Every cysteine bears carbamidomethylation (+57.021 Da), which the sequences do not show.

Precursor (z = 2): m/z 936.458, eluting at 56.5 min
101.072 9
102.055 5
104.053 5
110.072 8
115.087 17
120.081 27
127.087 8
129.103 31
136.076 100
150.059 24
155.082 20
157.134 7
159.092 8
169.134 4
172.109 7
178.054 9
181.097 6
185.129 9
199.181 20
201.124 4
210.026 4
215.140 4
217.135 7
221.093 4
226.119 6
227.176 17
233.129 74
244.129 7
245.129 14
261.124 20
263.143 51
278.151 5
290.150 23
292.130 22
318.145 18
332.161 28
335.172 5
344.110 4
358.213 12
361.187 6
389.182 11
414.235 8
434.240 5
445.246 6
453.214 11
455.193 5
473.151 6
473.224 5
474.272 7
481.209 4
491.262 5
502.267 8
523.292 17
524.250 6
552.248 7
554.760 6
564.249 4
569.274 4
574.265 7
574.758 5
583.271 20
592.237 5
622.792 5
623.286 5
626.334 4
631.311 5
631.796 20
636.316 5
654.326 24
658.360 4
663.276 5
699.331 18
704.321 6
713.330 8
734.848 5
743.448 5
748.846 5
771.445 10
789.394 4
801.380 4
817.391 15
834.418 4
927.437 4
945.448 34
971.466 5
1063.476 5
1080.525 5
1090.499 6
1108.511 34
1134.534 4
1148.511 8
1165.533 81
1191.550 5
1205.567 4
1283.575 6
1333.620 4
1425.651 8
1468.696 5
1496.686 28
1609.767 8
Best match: KGTFGYYQYGPYAILM
Reliability: almost certain, 99%
Modified residues: none
Elemental formula: C91H126N18O23S
Theoretical neutral mass: 1870.8964 Da
Explained intensity: 70%
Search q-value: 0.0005
Peptide ends: one end was not made by the enzyme
Order taken from the database: K1-F4
Peak labels:
- Y immonium, 136.076
- b10, 1165.533
- int(PY-CO), 233.129
- y2, 263.143
- b9, 1108.511
- b8, 945.448
- b13, 1496.686
- int(PYA), 332.161
- F immonium, 120.081
- b6, 654.326
- y1, 150.059
- int(YQ), 292.130
- b10^2, 583.271
- int(GP), 155.082
- int(PY), 261.124
- b11^2, 631.796
- int(IL-CO), 199.181
- int(YGP), 318.145
- int(IL), 227.176
- b7, 817.391
- y3-H2O, 358.213
- int(GPYA), 389.182
- int(AI), 185.129
- Q immonium, 101.072
- b14, 1609.767
- b12^2, 713.330
- b10-NH3, 1148.511
- b12, 1425.651
- int(GP-CO), 127.087
- int(AI-CO), 157.134
- b10-H2O^2, 574.265
- b9-H2O, 1090.499
- b12-H2O^2, 704.321
- b9^2, 554.760
- int(PYAI), 445.246
- b13^2, 748.846
- b11-H2O^2, 622.792
- M immonium, 104.053
- b4, 434.240
- b6-H2O, 636.316
- a13, 1468.696
- b5, 491.262
- b8^2, 473.224
- int(YYQ), 455.193
- b10-NH3^2, 574.758
- b11-NH3^2, 623.286
- a6, 626.334
- a7, 789.394
- int(GY), 221.093
- int(YGPY), 481.209

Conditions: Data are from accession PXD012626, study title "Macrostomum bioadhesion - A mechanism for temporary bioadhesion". The origin of the sample is Macrostomum lignano. The sample was digested using Lys-N. Recorded with HCD fragmentation (instrument: Q Exactive).